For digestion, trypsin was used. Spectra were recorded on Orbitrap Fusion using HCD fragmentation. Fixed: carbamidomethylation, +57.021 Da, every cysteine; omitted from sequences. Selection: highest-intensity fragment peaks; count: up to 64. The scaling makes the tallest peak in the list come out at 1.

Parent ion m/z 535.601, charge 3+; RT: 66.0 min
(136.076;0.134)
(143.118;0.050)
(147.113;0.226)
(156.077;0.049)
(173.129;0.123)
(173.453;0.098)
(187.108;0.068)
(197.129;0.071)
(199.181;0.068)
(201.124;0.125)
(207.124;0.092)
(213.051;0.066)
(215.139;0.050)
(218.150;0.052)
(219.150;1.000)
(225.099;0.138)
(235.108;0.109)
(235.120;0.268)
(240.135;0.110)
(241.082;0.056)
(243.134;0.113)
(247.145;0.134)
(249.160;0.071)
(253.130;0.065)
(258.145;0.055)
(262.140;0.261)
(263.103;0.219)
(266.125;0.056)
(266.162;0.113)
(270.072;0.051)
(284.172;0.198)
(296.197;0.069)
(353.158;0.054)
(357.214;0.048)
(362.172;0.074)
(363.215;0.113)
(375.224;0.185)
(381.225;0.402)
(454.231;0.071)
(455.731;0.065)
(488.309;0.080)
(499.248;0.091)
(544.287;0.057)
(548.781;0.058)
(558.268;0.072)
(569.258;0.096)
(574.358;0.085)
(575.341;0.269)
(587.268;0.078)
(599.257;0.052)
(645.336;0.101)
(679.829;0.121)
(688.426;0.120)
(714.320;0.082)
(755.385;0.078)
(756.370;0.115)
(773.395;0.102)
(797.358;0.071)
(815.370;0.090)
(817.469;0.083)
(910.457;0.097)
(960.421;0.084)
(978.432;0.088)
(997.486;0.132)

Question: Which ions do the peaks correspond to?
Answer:
147.113  y1 +K
284.172  y2 +H
381.225  y3 +P
544.287  y4 +Y
645.336  y5 +T
773.395  y6 +Q
910.457  y7 +H
455.731  y7^2
997.486  y8 +S
499.248  y8^2
548.781  y9^2 +V
679.829  y11^2 +FD
247.145  b2 +FV
266.162  y2-H2O
363.215  y3-H2O
755.385  y6-H2O
756.370  y6-NH3
219.150  a2
187.108  internal VS
207.124  internal PH-CO
225.099  internal SH
235.108  internal FD-CO
235.120  internal PH
263.103  internal FD
266.125  internal HQ
353.158  internal SHQ
362.172  internal VFD
136.076  imm Y

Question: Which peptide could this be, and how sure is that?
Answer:
#1 FVFDVSHQTYPHK (confidence 0.99)

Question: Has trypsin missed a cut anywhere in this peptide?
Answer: None.